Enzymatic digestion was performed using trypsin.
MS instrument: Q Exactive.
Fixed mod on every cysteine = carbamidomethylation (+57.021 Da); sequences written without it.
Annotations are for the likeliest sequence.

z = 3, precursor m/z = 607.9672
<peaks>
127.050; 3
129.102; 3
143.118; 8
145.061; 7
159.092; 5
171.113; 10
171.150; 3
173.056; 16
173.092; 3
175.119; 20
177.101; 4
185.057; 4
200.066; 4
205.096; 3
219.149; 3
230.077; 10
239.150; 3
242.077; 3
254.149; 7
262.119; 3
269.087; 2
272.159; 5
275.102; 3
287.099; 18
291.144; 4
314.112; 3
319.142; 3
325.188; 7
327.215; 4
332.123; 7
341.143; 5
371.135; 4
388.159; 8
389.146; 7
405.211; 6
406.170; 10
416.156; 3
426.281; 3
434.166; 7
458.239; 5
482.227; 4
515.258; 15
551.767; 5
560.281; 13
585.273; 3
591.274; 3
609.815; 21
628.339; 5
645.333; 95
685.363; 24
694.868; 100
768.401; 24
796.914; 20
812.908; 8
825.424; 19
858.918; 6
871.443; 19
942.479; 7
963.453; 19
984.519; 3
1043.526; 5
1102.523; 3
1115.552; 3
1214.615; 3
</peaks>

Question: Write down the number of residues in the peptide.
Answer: Its length is 17 residues.

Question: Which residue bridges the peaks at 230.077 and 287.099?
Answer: The separation is 57.022, consistent with glycine (G) at residue mass 57.021.

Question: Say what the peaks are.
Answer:
internal-VA-CO: 143.118
a2: 145.061
internal-VA: 171.113
b2: 173.056
y1: 175.119
internal-GF-CO: 177.101
internal-GF: 205.096
b3: 230.077
internal-GGF: 262.119
b4-H2O: 269.087
b4: 287.099
internal-GGGF: 319.142
internal-AVR: 327.215
y3: 405.211
a5: 406.170
b5-H2O: 416.156
internal-VAVR: 426.281
b5: 434.166
y8++: 482.227
y9-NH3++: 551.767
y9++: 560.281
y5: 591.274
y10++: 609.815
y11++: 645.333
y12++: 694.868
y13++: 768.401
y14++: 796.914
y15++: 825.424
y8: 963.453
y9-NH3: 1102.523

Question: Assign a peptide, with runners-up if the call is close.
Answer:
1. DGGGFVAVRPFQGETER	very high, 99%

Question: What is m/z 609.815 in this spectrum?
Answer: m/z 609.815 is assigned as y10++, that is, the last 10 residues (VRPFQGETER), charge 2+.

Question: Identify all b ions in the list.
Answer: b2, b3, b4 and b5.

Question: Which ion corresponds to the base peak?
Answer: You are looking at y12++ at m/z 694.868, which corresponds to the last 12 residues (VAVRPFQGETER), charge 2+.